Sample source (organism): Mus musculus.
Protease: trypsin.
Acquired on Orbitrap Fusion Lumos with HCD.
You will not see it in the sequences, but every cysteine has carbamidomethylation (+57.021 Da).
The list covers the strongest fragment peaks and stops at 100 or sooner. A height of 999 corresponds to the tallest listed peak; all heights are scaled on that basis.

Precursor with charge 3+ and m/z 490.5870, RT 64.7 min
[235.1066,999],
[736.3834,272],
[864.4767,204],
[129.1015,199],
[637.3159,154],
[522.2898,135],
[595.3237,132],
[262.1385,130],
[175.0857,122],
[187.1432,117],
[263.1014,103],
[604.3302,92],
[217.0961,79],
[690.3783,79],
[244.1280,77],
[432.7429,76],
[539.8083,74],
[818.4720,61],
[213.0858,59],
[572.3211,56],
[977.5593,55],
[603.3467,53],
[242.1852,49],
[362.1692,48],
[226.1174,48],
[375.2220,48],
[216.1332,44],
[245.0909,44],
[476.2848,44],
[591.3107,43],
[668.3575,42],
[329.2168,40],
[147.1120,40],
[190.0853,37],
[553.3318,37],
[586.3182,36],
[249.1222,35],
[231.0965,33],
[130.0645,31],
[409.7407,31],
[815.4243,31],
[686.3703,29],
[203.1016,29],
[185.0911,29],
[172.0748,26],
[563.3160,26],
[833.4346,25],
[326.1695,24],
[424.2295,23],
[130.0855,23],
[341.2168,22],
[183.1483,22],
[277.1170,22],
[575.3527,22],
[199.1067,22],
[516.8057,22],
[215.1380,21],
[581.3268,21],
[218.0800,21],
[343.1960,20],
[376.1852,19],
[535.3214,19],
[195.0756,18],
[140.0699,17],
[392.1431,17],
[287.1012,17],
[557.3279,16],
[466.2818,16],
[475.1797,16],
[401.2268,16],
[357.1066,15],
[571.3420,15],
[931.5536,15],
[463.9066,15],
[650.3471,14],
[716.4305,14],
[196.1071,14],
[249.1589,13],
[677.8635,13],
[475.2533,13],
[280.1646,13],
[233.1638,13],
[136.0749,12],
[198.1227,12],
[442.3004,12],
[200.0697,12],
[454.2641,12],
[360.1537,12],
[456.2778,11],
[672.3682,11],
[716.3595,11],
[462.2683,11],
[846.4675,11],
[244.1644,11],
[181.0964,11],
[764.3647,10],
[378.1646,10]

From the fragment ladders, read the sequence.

Precursor m/z = 490.5870, charge = 3+, neutral mass = 1468.739 Da.

Reading from the C-terminal end, the y series starts at water plus a proton (19.018):
y1 147.1120: +128.0942 = K
y2 262.1385: +115.0265 = perhaps D
y3 375.2220: +113.0835 = L/I
y4 522.2898: +147.0678 = F
y5 637.3159: +115.0261 = D
y6 736.3834: +99.0675 = V
y7 864.4767: +128.0933 = K
y8 977.5593: +113.0826 = L/I
What remains between the final y ion and the whole peptide (MH+)? 492.19 = residues not identified by this step

b-ion series, N-terminus onward, starting at 1.007 (a proton):
b2 263.1014: +262.0941 = a gap that could be D + F, or M + M
b3 392.1431: +129.0417 = E
b 833.4346: +441.2915 = residues not identified by this step

Joining the ladders at b 392.1431 and y 977.5593: 101.05 = T

Sequence with mass gaps: <262.0941>ETLKVDFL<115.0265>K. Each L may be isoleucine.

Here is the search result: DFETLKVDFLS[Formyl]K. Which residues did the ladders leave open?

262.0941: DF, 262.095 by calculation
115.0265: S[Formyl], 115.027 by calculation
Calculated mass 1468.745 Da; observed 1468.739 Da.

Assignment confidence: good
Fragment matches: 147.11 y1, 262.14 y2, 375.22 y3, 522.29 y4, 637.32 y5, 736.38 y6, 864.48 y7, 432.74 y7^2+, 977.56 y8, 539.81 y9^2+, 604.33 y10^2+, 677.86 y11^2+, 263.10 b2, 392.14 b3, 833.43 b7, 129.10 y1-18, 130.09 y1-17, 244.13 y2-18, 846.47 y7-18, 424.23 y7-17^2+, 595.32 y10-18^2+, 245.09 b2-18, 475.18 b4-18, 716.36 b6-18, 815.42 b7-18, 235.11 a2, 187.14 internal TL-28, 203.10 internal ET-28, 213.09 internal ET-18, 215.14 internal TL, 231.10 internal ET, 242.19 internal LK, 249.12 internal FE-28, 277.12 internal FE, 343.20 internal KVD, 360.15 internal FET-18, 362.17 internal VDF, 376.19 internal DFL, 378.16 internal FET, 442.30 internal TLKV, 456.28 internal LKVD, 475.25 internal VDFL